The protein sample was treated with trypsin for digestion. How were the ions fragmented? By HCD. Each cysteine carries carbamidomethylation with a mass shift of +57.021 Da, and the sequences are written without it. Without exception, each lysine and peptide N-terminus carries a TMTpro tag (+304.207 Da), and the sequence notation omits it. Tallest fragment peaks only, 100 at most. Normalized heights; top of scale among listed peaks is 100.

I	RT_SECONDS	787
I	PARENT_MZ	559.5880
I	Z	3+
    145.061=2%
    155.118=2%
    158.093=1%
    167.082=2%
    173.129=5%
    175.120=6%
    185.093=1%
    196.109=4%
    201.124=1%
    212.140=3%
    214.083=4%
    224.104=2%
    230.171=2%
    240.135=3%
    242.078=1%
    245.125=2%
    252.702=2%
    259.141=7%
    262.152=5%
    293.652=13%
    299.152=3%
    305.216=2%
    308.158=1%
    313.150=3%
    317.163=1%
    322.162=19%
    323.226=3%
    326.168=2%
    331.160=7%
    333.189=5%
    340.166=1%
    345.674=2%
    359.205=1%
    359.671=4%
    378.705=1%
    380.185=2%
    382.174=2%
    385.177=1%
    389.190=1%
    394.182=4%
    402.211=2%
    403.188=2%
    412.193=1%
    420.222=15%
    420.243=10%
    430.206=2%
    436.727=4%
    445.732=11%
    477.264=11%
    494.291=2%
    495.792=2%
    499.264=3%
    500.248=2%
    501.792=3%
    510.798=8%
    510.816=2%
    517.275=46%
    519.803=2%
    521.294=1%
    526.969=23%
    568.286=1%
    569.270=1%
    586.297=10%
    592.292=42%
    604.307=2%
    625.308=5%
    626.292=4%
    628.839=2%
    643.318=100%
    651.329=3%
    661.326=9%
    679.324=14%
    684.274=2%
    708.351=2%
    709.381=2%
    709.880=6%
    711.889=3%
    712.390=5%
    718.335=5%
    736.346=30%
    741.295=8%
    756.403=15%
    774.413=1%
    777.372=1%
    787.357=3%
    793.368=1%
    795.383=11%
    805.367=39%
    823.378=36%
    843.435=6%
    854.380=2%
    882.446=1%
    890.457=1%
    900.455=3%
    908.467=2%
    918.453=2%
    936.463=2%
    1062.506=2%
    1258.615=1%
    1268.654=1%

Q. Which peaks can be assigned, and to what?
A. 175.120 [y1] | 262.152 [y2] | 333.189 [y3] | 420.222 [y4] | 517.275 [y5] | 259.141 [y5^2] | 684.274 [y6] | 741.295 [y7] | 854.380 [y8] | 420.243 [b1] | 477.264 [b2] | 592.292 [b3] | 679.324 [b4] | 736.346 [b5] | 823.378 [b6] | 936.463 [b7] | 158.093 [y1-NH3] | 245.125 [y2-NH3] | 402.211 [y4-H2O] | 499.264 [y5-H2O] | 500.248 [y5-NH3] | 586.297 [y6-H3PO4] | 293.652 [y6-H3PO4^2] | 643.318 [y7-H3PO4] | 322.162 [y7-H3PO4^2] | 756.403 [y8-H3PO4] | 378.705 [y8-H3PO4^2] | 843.435 [y9-H3PO4] | 900.455 [y10-H3PO4] | 718.335 [b5-H2O] | 805.367 [b6-H2O] | 918.453 [b7-H2O] | 1062.506 [b9-H3PO4] | 651.329 [a4] | 708.351 [a5] | 795.383 [a6] | 908.467 [a7] | 145.061 [internal SG] | 167.082 [internal PS-H2O] | 173.129 [internal SL-CO] | 185.093 [internal PS] | 201.124 [internal SL] | 305.216 [tag ion]

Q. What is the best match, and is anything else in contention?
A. DGDSGSLGS[Phospho]PSASR
Match confidence: 0.99

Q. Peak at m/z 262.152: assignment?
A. The ion at m/z 262.152 is y2, corresponding to the last 2 residues (SR), charge 1+.